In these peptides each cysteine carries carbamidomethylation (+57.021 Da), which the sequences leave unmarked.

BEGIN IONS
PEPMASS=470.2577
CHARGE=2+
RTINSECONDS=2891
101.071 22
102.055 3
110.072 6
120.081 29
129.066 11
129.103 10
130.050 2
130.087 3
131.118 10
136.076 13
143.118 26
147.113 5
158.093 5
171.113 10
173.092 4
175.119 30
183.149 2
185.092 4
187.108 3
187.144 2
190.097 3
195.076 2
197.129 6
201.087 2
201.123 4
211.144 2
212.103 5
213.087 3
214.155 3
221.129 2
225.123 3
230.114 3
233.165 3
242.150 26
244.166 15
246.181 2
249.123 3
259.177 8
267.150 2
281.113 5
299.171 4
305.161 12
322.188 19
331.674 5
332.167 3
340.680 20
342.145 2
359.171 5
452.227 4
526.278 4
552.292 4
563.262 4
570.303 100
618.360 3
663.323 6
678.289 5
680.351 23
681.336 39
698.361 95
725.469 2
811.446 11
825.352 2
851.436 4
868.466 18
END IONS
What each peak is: 175.12 y1 +R; 322.19 y2 +F; 570.30 y4 +TF; 698.36 y5 +Q; 811.45 y6 +L; 868.47 y7 +G; 129.07 b2 +AG; 242.15 b3 +L; 158.09 y1-NH3; 305.16 y2-NH3; 452.23 y3-NH3; 552.29 y4-H2O; 680.35 y5-H2O; 681.34 y5-NH3; 340.68 y5-H2O++; 851.44 y7-NH3; 101.07 a2; 214.16 a3; 143.12 int. GL-CO; 171.11 int. GL; 212.10 int. QT-H2O; 221.13 int. TF-CO; 230.11 int. QT; 249.12 int. TF; 299.17 int. GLQ; 120.08 imm(F)
Match: AGLQTFFR, firm
Calculated monoisotopic mass: 938.4974 Da
Precursor mass error: +3.7 ppm
Cleavages seen: 6 of 7
Peptide ends: one end was not made by the enzyme

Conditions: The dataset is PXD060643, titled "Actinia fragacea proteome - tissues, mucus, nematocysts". The material is from Actinia fragacea. Sample conditions: extract: SDT buffer protein extract, trypsin digest. Proteins were proteolysed with trypsin. Acquired on Q Exactive HF with HCD.